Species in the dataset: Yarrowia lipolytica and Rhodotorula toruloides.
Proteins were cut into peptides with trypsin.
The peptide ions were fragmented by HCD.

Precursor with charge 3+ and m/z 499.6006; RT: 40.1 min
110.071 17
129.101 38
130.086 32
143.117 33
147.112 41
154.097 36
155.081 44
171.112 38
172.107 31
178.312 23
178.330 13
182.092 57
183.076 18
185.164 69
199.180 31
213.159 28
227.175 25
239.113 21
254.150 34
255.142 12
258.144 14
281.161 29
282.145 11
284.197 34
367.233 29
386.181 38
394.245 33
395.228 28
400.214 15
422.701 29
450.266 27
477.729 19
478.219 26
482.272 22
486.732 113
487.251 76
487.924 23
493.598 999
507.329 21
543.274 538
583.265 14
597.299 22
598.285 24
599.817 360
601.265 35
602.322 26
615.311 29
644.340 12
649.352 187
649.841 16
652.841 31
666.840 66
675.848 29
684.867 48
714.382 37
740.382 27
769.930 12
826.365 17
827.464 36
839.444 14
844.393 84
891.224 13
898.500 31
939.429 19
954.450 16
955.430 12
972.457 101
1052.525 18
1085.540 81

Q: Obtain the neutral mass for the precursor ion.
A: 1495.780 Da, the result of (m/z minus 1.00728) times 3.

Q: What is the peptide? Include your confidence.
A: QAVILQSRPC[Nethylmaleimide]EK
P(correct): 0.99

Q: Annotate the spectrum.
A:
147.112,y(1)
601.265,y(4)
844.393,y(6)
422.701,y(6)(2+)
972.457,y(7)
486.732,y(7)(2+)
1085.540,y(8)
543.274,y(8)(2+)
599.817,y(9)(2+)
400.214,y(9)(3+)
649.352,y(10)(2+)
684.867,y(11)(2+)
675.848,b(11)(2+)
129.101,y(1)-18
130.086,y(1)-17
258.144,y(2)-18
954.450,y(7)-18
955.430,y(7)-17
477.729,y(7)-18(2+)
478.219,y(7)-17(2+)
182.092,b(2)-18
183.076,b(2)-17
281.161,b(3)-18
282.145,b(3)-17
394.245,b(4)-18
395.228,b(4)-17
507.329,b(5)-18
602.322,b(10)-18(2+)
666.840,b(11)-18(2+)
172.107,a(2)
493.598,p-18(3+)
143.117,int. AV-28
171.112,int. AV
185.164,int. VI-28
199.180,int. IL-28
213.159,int. VI
227.175,int. IL
284.197,int. AVI